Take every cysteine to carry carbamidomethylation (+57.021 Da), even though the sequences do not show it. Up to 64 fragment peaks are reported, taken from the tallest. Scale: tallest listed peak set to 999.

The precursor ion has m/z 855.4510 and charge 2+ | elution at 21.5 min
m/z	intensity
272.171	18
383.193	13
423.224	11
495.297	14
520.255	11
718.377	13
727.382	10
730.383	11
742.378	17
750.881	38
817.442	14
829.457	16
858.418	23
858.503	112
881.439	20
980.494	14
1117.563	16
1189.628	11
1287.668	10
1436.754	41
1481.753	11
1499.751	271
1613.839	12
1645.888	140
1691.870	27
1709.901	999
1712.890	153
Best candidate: PLPDVAHVTM(+15.99)LSASQK, 90%
Modifications: oxidation on M10; Calculated monoisotopic mass: 1708.8818 Da; Error: +3.3 ppm; Bonds covered: 6 of 15; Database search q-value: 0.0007; Taxon: Mus musculus
Peaks accounted for: 423.224 = b4+; 718.377 = b14++; 730.383 = b7+; 817.442 = y8-CH4SO+; 829.457 = b8+; 881.439 = y8+; 980.494 = y9+; 1117.563 = y10+; 1287.668 = y12+; 1481.753 = y14-H2O+; 1499.751 = y14+

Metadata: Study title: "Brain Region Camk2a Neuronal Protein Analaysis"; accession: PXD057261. The sample under study is from Mus musculus. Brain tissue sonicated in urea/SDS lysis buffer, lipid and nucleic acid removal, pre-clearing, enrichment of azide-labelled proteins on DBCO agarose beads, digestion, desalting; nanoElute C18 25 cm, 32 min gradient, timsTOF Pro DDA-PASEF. Recorded for this sample: extract: BONCAT-labelled protein enrichment (DBCO beads). Protein cleavage by trypsin. MS instrument: timsTOF Pro.